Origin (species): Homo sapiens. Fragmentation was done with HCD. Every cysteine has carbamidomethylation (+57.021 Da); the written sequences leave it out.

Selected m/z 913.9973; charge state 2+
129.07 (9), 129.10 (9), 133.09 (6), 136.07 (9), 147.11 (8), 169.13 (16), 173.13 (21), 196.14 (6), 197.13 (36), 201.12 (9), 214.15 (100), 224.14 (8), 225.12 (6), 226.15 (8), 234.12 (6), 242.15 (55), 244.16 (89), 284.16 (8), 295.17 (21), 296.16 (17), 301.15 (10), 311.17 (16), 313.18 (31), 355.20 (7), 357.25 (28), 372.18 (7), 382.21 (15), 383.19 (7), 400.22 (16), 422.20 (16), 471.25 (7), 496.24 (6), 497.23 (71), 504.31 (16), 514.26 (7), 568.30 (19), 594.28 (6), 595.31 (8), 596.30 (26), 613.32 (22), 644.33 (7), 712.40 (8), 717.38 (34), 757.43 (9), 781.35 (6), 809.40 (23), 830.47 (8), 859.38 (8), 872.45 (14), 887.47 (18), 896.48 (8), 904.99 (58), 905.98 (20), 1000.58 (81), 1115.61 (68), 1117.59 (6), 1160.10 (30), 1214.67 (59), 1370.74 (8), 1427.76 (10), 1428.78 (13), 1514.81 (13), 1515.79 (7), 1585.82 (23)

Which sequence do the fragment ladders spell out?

The precursor m/z of 913.9973 at charge 2+ translates to a neutral mass of 1825.980 Da.

y ladder, starting at 19.018 for water plus a proton, read from the C-terminus:
y1 147.11: +128.09 = K
y2 244.16: +97.05 = P
y3 357.25: +113.09 = L/I
y4 504.31: +147.06 = F
y 1000.58: +496.27 = an open gap
y 1115.61: +115.03 = D
y 1214.67: +99.06 = V
y 1370.74: +156.07 = a gap (could be G + V, in either order)
y 1427.76: +57.02 = G
y 1514.81: +87.05 = S
Beyond the last y ion, up to the whole peptide (MH+): 312.18 = an open gap

b ions, from the N-terminus, starting at a proton (1.007):
b2 242.15: +241.14 = a gap (could be L/I + Q, in either order)
b3 313.18: +71.03 = A
b4 400.22: +87.04 = S
b 514.26: +114.04 = maybe N, or G + G
b 613.32: +99.06 = V
b 712.40: +99.08 = V

Between the cleavages of b 514.26 and y 1370.74, by the precursor mass: 57.01 = G

Sequence with mass gaps: [gap 241.14]ASGGVVD[gap 496.27]FLPK. Any L could be I.

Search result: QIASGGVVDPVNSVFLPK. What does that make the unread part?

241.14 Da is QI, whose residues add up to 241.143.
496.27 Da is PVNSV, whose residues add up to 496.265.
Peptide mass: 1825.994 Da (calculated).

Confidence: 0.99
Matched peaks: [(147.11, "y(1)"), (244.16, "y(2)"), (357.25, "y(3)"), (504.31, "y(4)"), (1000.58, "y(9)"), (1115.61, "y(10)"), (1214.67, "y(11)"), (1370.74, "y(13)"), (1427.76, "y(14)"), (1514.81, "y(15)"), (242.15, "b(2)"), (313.18, "b(3)"), (400.22, "b(4)"), (514.26, "b(6)"), (613.32, "b(7)"), (712.40, "b(8)"), (129.10, "y(1)-18"), (226.15, "y(2)-18"), (224.14, "b(2)-18"), (225.12, "b(2)-17"), (295.17, "b(3)-18"), (296.16, "b(3)-17"), (382.21, "b(4)-18"), (383.19, "b(4)-17"), (496.24, "b(6)-18"), (497.23, "b(6)-17"), (595.31, "b(7)-18"), (596.30, "b(7)-17"), (809.40, "b(9)-18"), (214.15, "a(2)"), (904.99, "precursor-18^2"), (169.13, "int(PV-28)"), (197.13, "int(PV)"), (301.15, "int(VNS)"), (311.17, "int(PVN)"), (644.33, "int(PVNSVF)")]